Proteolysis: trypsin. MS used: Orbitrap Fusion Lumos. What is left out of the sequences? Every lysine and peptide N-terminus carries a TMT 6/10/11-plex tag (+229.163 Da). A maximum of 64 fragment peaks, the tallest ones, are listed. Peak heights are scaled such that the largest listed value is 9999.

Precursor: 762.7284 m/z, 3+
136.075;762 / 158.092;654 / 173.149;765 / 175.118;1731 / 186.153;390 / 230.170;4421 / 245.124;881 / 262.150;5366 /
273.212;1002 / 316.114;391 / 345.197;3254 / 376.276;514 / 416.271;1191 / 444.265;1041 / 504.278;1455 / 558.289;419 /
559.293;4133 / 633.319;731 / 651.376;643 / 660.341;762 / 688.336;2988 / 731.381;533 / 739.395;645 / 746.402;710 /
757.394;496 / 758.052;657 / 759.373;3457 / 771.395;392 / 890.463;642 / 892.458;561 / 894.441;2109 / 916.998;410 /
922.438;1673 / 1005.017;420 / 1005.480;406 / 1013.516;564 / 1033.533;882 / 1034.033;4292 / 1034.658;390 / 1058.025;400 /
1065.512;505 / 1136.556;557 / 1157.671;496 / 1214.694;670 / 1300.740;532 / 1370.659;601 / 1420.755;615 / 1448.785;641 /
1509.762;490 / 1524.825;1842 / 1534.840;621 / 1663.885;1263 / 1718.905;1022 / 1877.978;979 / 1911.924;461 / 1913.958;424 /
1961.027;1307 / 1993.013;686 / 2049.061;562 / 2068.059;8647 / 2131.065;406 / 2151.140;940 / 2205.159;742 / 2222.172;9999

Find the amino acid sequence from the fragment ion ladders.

Precursor record: m/z 762.7284 | charge 3+ | neutral mass 2285.163 Da.

From a start of water plus a proton (19.018), the y ions read from the C-terminal end:
y1 175.118: +156.100 = R
y2 262.150: +87.032 = S
y4 504.278: +242.128 = a gap consistent with E + L/I
y5 633.319: +129.041 = E
y6 746.402: +113.083 = L/I
Step from the final y ion to the whole peptide (MH+): 1539.77 = a gap (residues unknown)

From a start of one proton (1.007), the b ions read from the N-terminal end:
b1 345.197: +344.190 = D with the terminal +229.16
b2 444.265: +99.068 = V
b3 559.293: +115.028 = D
b4 688.336: +129.043 = E
b5 759.373: +71.037 = A
b6 922.438: +163.065 = Y

b 922.438 plus y 746.402 differs from the neutral mass plus two protons by 618.34 = a gap (residues unknown)

Together the steps give DVDEAY(618.34 Da)LE(242.128 Da)SR, with each open stretch written as its mass. Each L may be isoleucine.

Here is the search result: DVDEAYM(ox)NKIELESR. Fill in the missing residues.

M(ox)NK(tmt) accounts for the 618.34 gap (calc. 618.336).
LE accounts for the 242.128 gap (calc. 242.127).
Total: 2285.162 Da calculated, 2285.163 Da from the precursor.

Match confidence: 0.99
Identified fragments:
175.118	y1
262.150	y2
504.278	y4
633.319	y5
746.402	y6
345.197	b1
444.265	b2
559.293	b3
688.336	b4
759.373	b5
922.438	b6
158.092	y1-17
245.124	y2-17
1300.740	y9-64
1534.840	y11-64
1663.885	y12-64
1718.905	b11-64
1877.978	b12-18
1961.027	b13-64
416.271	a2
660.341	a4
731.381	a5
894.441	a6
316.114	DEA internal
136.075	immonium Y
230.170	whole tag